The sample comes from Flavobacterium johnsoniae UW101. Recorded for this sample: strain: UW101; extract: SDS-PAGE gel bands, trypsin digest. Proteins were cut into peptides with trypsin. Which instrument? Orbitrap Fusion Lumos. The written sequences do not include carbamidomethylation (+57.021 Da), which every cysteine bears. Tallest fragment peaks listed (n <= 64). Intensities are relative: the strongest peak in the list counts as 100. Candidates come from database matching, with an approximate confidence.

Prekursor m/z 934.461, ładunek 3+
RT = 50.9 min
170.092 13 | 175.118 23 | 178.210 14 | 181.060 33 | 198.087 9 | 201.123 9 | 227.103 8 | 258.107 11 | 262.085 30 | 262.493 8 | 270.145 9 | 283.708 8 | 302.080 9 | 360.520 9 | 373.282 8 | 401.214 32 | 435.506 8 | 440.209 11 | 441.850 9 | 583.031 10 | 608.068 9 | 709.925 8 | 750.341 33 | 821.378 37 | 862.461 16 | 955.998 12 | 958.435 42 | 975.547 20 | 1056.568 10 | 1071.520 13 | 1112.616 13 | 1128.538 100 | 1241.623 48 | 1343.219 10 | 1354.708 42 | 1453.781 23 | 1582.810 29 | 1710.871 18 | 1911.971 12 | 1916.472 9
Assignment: NM[Oxidation]GSGLDTVSIQEVLLGLHAGYEPER (secure)
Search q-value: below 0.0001; Measured neutral mass: 2800.361 Da
What each peak is: 175.118 y(1), 198.087 b(2)-CH4SO, 201.123 int TV, 227.103 int EP, 258.107 int QE, 262.085 b(2), 302.080 b(3)-NH3, 401.214 y(3), 750.341 y(6), 821.378 y(7), 955.998 y(17)++, 958.435 y(8), 1071.520 y(9), 1128.538 y(10), 1241.623 y(11), 1354.708 y(12), 1453.781 y(13), 1582.810 y(14), 1710.871 y(15)